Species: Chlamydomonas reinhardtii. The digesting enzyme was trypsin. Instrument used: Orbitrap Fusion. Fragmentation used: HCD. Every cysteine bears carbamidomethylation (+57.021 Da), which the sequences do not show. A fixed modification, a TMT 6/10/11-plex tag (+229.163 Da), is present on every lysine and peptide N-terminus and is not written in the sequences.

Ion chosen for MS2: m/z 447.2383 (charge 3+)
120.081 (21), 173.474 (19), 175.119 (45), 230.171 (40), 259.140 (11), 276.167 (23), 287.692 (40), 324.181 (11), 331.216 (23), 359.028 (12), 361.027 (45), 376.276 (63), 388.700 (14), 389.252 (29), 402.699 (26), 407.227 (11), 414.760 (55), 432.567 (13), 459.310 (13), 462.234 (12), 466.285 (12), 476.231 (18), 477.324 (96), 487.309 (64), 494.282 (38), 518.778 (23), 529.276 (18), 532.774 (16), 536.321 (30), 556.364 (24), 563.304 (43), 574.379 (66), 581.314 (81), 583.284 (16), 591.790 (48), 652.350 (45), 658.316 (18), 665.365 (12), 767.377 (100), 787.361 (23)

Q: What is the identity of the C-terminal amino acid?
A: Arginine, R.

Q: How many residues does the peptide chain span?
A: Residues: 8.

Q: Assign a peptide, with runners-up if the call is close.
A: CREEFLTR
Certainty: 99%

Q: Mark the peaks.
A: 120.08 -> imm(F), 175.12 -> y1, 230.17 -> whole tag, 259.14 -> y2-NH3, 276.17 -> y2, 324.18 -> y5-H2O++, 388.70 -> y6-H2O++, 389.25 -> y3, 402.70 -> b4++, 476.23 -> b5++, 529.28 -> b2-NH3, 532.77 -> b6++, 536.32 -> y4, 658.32 -> b3-NH3, 665.37 -> y5, 787.36 -> b4-NH3